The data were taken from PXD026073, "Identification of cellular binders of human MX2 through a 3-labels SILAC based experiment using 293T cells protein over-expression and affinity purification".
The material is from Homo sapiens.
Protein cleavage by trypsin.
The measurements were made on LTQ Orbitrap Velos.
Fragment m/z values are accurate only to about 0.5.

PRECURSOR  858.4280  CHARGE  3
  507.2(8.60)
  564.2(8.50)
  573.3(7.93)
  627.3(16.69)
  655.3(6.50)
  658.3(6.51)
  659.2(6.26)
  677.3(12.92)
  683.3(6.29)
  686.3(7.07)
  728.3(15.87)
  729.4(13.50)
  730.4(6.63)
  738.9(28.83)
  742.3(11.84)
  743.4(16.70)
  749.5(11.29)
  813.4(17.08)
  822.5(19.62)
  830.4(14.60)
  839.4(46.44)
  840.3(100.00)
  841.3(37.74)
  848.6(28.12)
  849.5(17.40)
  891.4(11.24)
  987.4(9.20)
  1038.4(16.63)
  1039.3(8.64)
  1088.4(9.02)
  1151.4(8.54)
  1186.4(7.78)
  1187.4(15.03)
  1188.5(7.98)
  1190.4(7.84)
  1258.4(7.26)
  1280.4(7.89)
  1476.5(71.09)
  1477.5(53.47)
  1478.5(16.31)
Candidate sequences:
1. DDGM[Oxidation]EEVVGHTQGPLDGSLYAK[Label:13C(6)]VK[Label:13C(6)] - 25%
Marked peaks:
813.4 → y15 2+
564.2 → b5
891.4 → b8 +EVV
1186.4 → b11 +GHT
686.3 → b13 2+ +QG
677.3 → b13-H2O 2+
840.3 → b16-H2O 2+ or b16-NH3 2+